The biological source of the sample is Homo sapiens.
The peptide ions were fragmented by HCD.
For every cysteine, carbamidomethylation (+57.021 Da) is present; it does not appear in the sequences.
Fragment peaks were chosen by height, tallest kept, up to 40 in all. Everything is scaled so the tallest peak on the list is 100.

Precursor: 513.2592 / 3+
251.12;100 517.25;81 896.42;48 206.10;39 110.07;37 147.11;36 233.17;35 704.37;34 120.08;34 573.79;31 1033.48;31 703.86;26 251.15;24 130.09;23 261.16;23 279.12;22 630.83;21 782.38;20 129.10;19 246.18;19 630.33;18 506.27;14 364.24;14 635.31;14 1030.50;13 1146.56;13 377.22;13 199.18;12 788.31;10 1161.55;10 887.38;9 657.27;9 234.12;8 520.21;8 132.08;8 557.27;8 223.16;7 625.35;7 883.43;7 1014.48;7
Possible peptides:
1) MFILHNFEEMVK, probability 99%
PTMs: none
Elemental formula: C71H108N16O18S2
Monoisotopic mass: 1536.7469 Da
Precursor error: +5.8 ppm
Intensity explained: 85%
Bond coverage: 11 of 11
Source protein: Kelch-like protein 10 (KLHL10, Q6JEL2)
Taxon: Homo sapiens
Order not shown by the fragments: none
Labelled peaks: 147.11 y1 +K | 246.18 y2 +V | 377.22 y3 +M | 506.27 y4 +E | 635.31 y5 +E | 782.38 y6 +F | 896.42 y7 +N | 1033.48 y8 +H | 517.25 y8++ | 1146.56 y9 +L | 573.79 y9++ | 630.33 y10++ +I | 703.86 y11++ +F | 279.12 b2 +MF | 1161.55 b9 | 129.10 y1-H2O | 130.09 y1-NH3 | 251.12 a2 | 223.16 int. LH-CO | 233.17 int. FI-CO | 251.15 int. LH | 261.16 int. FI | 364.24 int. ILH | 520.21 int. NFEE | 110.07 Imm-H | 120.08 Imm-F | 630.83 y10++ isotope | 704.37 y11++ isotope